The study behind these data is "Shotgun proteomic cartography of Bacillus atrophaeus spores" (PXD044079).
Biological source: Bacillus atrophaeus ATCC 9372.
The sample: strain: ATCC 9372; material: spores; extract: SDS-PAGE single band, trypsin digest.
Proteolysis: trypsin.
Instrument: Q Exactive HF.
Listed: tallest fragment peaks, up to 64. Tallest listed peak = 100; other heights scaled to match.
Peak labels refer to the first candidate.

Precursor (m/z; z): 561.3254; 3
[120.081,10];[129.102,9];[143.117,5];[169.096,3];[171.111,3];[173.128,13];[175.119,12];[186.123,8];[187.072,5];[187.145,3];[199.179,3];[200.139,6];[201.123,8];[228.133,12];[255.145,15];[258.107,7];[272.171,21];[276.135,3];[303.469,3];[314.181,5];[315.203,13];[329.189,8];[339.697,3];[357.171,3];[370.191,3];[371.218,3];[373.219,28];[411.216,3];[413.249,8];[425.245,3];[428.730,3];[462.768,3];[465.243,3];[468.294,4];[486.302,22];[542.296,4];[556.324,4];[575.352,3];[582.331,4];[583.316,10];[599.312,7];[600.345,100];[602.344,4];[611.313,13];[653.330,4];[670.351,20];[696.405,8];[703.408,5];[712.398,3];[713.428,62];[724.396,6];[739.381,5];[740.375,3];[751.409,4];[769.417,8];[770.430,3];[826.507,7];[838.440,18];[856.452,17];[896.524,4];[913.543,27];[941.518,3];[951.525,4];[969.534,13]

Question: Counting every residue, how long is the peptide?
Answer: The peptide is 16 residues long.

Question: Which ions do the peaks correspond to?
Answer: [(175.119, "y1 +R"), (272.171, "y2 +P"), (373.219, "y3 +T"), (486.302, "y4 +L"), (600.345, "y5 +N"), (713.428, "y6 +L"), (826.507, "y7 +I"), (913.543, "y8 +S"), (186.123, "b2 +GK"), (314.181, "b3 +Q"), (413.249, "b4 +V"), (599.312, "b6 +GE"), (670.351, "b7 +A"), (769.417, "b8 +V"), (856.452, "b9 +S"), (428.730, "b9^2"), (969.534, "b10 +I"), (255.145, "y2-NH3"), (468.294, "y4-H2O"), (582.331, "y5-H2O"), (583.316, "y5-NH3"), (696.405, "y6-NH3"), (896.524, "y8-NH3"), (169.096, "b2-NH3"), (653.330, "b7-NH3"), (751.409, "b8-H2O"), (838.440, "b9-H2O"), (951.525, "b10-H2O"), (143.117, "int AV-CO"), (171.111, "int AV"), (173.128, "int SI-CO"), (187.072, "int GE"), (200.139, "int QV-CO"), (201.123, "int SI"), (228.133, "int QV"), (258.107, "int GEA")]

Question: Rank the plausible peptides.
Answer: GKQVGEAVSILNLTPR
Match probability: 0.99

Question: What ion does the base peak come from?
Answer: The ion observed at m/z 600.345 is y5. It represents the last 5 residues (NLTPR), charge 1+.

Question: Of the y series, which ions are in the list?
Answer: y1, y2, y3, y4, y5, y6, y7 and y8.

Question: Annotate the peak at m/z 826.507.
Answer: Peak at m/z 826.507, assigned y7: the last 7 residues (ILNLTPR), charge 1+.